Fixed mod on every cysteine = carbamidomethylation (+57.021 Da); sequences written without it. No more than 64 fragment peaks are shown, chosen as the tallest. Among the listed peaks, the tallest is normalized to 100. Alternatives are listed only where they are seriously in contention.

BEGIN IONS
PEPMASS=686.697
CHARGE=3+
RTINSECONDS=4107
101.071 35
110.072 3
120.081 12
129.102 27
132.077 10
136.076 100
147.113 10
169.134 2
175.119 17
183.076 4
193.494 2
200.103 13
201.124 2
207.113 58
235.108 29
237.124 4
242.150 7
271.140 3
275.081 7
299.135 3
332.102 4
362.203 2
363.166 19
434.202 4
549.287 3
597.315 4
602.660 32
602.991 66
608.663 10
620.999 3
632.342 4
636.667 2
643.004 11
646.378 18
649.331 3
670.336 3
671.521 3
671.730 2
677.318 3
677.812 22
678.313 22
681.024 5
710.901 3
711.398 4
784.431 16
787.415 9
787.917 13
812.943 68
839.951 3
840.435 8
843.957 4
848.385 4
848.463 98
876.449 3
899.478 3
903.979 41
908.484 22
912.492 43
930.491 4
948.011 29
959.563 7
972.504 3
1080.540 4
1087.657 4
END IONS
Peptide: YAQAGFEGFKTLNRIQSK (almost certain, 99%)
Formula: C93H144N26O27; Calculated mass: 2057.0694 Da; Share of listed intensity explained: 64%; Cleavages seen: 11 of 17; Observed mass: 2057.069 Da
Peaks accounted for: imm(Q) at 101.071, imm(F) at 120.081, y1-H2O at 129.102, imm(Y) at 136.076, y1 at 147.113, internal-AQ at 200.103, a2 at 207.113, b2 at 235.108, internal-IQ at 242.150, internal-AQA at 271.140, y3 at 362.203, b3 at 363.166, b4 at 434.202, y16(3+) at 608.663, y17(3+) at 632.342, y11(2+) at 646.378, prec-NH3(3+) at 681.024, y12(2+) at 710.901, y12(2+) isotope at 711.398, y13(2+) at 784.431, y14(2+) at 812.943, b15-NH3(2+) at 840.435, y15(2+) at 848.463, y16(2+) at 912.492, y17(2+) at 948.011, y8 at 959.563, y9 at 1087.657

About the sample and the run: Species sampled: Homo sapiens. The sample: strain: K562; material: nuclear fraction; extract: total protein; method: nanoLC-MS/MS Q Exactive Plus, data-dependent; fraction: unfractionated. Proteolysis was carried out with trypsin. Peptides were fragmented with HCD.